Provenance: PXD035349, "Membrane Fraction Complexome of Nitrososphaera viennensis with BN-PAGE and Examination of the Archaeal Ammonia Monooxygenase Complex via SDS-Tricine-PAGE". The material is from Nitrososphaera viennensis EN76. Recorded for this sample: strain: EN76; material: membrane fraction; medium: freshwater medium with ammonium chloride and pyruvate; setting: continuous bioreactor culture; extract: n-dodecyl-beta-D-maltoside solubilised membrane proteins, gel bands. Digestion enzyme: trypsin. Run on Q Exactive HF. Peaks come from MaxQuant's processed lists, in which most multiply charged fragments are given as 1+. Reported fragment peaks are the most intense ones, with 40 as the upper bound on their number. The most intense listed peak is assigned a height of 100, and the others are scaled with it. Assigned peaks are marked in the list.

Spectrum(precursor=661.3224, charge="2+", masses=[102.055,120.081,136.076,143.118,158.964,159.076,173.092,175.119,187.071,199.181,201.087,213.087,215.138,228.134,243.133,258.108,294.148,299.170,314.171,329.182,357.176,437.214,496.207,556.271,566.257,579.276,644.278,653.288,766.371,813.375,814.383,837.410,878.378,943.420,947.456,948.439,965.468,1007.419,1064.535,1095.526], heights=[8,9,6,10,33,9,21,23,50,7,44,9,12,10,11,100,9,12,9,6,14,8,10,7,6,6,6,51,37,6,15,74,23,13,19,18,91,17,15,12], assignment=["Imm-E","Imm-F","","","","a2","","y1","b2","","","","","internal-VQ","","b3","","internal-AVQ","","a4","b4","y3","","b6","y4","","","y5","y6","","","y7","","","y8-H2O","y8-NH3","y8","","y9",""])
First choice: DAAVQAISEFDR, very strong
PTMs: none | Molecular formula: C56H88N16O21 | Intensity explained: 67% | Bonds covered: 9 of 11 | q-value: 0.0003 | Source protein: histidine kinase (NVIE_021340, A0A060HSH1) | Precursor neutral mass: 1320.630 Da